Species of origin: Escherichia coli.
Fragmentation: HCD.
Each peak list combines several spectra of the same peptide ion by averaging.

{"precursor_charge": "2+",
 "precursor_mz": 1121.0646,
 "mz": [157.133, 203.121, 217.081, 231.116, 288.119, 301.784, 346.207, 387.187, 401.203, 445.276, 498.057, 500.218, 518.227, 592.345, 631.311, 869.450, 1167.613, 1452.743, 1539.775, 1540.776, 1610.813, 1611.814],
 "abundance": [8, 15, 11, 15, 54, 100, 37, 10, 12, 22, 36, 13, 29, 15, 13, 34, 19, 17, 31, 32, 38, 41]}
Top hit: MVSEAIASGDIQAVNYFVAQK
ID confidence: firm
Could also be: none close
Modifications: none
Monoisotopic mass: 2240.1147 Da
Bond coverage: 10 of 20
Order not fixed by the main ion series: M1-V2, S3-A5, G9-I11, Q12-V14, N15-Y16, A19-K21
Interpreted peaks: 288.119 = int SEA; 1611.814 = y15 isotope; 1610.813 = y15; 346.207 = y3; 869.450 = y7; 1540.776 = y14 isotope; 1539.775 = y14; 518.227 = b5; 445.276 = y4; 1167.613 = y10; 1452.743 = y13; 592.345 = y5; 203.121 = a2; 231.116 = b2; 631.311 = b6; 500.218 = b5-H2O; 401.203 = int SEAI; 217.081 = int SE; 387.187 = int VSEA